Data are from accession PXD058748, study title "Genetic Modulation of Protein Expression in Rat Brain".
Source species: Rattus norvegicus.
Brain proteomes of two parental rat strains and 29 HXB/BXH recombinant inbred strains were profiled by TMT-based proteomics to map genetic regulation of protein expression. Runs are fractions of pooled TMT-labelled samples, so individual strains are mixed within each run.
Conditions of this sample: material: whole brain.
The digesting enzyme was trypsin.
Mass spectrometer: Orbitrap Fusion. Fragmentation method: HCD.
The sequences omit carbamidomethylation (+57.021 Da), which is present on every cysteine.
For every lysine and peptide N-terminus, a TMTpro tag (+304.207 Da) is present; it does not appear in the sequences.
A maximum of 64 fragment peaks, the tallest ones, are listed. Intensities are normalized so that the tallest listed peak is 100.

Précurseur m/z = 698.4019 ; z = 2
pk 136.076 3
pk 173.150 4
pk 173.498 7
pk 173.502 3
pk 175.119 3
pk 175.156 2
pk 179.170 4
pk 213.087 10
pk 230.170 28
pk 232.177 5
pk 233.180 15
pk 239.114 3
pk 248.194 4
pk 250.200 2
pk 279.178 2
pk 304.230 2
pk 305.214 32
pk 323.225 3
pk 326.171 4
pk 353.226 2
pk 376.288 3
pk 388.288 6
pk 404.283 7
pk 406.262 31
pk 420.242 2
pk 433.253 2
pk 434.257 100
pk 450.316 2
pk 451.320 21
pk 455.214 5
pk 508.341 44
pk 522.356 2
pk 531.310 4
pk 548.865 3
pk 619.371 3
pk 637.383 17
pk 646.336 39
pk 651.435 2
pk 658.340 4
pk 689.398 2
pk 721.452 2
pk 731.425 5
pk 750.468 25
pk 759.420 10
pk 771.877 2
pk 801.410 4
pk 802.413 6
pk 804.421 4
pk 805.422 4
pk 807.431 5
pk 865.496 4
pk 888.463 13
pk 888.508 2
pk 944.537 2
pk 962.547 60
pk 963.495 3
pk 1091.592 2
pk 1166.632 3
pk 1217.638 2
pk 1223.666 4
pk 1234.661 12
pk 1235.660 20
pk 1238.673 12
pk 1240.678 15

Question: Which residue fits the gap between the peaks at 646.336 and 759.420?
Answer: The separation is 113.084, consistent with leucine or isoleucine (L/I) at residue mass 113.084.

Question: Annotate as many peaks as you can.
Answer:
- 451.320: y1
- 508.341: y2
- 637.383: y3
- 750.468: y4
- 865.496: y5
- 433.253: y5++
- 962.547: y6
- 434.257: b1
- 531.310: b2
- 646.336: b3
- 759.420: b4
- 888.463: b5
- 619.371: y3-H2O
- 944.537: y6-H2O
- 406.262: a1
- 731.425: a4
- 689.398: parent-H2O++
- 213.087: internal-PD
- 326.171: internal-PDI
- 455.214: internal-PDIE
- 305.214: intact tag

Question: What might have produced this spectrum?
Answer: EPDIEGK (confidence 99%)

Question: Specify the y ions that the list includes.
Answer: y1, y2, y3, y4, y5 and y6.

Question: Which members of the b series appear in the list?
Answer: b1, b2, b3, b4 and b5.